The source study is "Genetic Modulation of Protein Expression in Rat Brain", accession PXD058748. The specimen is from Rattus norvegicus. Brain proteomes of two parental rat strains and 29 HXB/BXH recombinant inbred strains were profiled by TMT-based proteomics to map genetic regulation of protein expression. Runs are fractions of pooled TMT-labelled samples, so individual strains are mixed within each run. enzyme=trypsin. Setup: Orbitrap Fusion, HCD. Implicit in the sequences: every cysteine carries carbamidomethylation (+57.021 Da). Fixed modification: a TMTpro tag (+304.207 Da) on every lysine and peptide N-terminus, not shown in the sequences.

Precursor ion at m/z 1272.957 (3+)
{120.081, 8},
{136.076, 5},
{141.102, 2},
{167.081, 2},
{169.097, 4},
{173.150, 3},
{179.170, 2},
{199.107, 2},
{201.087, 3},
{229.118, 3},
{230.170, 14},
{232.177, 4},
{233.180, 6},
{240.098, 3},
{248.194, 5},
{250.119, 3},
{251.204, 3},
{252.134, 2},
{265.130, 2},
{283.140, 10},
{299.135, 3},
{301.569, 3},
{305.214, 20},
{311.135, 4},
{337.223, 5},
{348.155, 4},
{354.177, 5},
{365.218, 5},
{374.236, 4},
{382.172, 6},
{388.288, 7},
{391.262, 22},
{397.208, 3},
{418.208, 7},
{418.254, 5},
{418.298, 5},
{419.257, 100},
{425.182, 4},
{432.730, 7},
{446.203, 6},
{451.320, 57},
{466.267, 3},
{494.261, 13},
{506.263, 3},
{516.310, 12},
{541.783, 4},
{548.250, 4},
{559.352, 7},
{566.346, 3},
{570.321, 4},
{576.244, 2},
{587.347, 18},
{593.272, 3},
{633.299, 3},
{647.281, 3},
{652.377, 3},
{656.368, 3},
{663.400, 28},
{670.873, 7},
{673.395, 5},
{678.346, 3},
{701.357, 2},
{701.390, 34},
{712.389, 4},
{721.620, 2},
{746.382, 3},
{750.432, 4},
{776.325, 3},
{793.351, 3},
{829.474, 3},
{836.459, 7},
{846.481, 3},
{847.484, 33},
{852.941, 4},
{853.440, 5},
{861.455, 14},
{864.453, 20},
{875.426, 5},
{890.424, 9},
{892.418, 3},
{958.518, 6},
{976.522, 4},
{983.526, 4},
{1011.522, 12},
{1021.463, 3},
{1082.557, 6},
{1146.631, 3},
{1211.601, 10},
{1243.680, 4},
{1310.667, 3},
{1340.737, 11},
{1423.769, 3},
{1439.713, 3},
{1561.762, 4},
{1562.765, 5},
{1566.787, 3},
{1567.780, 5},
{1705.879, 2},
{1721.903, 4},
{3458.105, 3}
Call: NPANYFAEVEQMAFDPSNM(ox)PPGIEPSPDK [low]; alternatively NPANYFAEVEQM(ox)AFDPSNMPPGIEPSPDK [low]
The doubt is over which residue is modified.
Precursor neutral mass: 3815.849 Da
Assignments, assuming the first:
- 120.08: immonium F
- 136.08: immonium Y
- 141.10: PA-CO internal
- 169.10: PA internal
- 201.09: AE internal
- 229.12: EV internal
- 252.13: PPG internal
- 283.14: PAN internal
- 299.14: PSN internal
- 305.21: whole tag
- 348.16: FAE internal
- 365.22: PPGI internal
- 391.26: a1
- 397.21: PGIE internal
- 419.26: b1
- 425.18: NYF internal
- 446.20: PANY internal
- 451.32: y1
- 494.26: PPGIE internal
- 516.31: b2
- 559.35: a3
- 566.35: y2
- 570.32: b3-NH3
- 587.35: b3
- 593.27: PANYF internal
- 663.40: y3
- 670.87: y10(2+)
- 673.40: a4
- 701.39: b4
- 750.43: y4
- 829.47: y5-H2O
- 836.46: a5
- 847.48: y5
- 864.45: b5
- 958.52: y6-H2O
- 976.52: y6
- 983.53: a6
- 1011.52: b6
- 1082.56: b7
- 1146.63: y8
- 1211.60: b8
- 1243.68: y9
- 1310.67: b9
- 1340.74: y10
- 1423.77: y11-CH4SO
- 1439.71: b10
- 1567.78: b11
- 1721.90: y14-CH4SO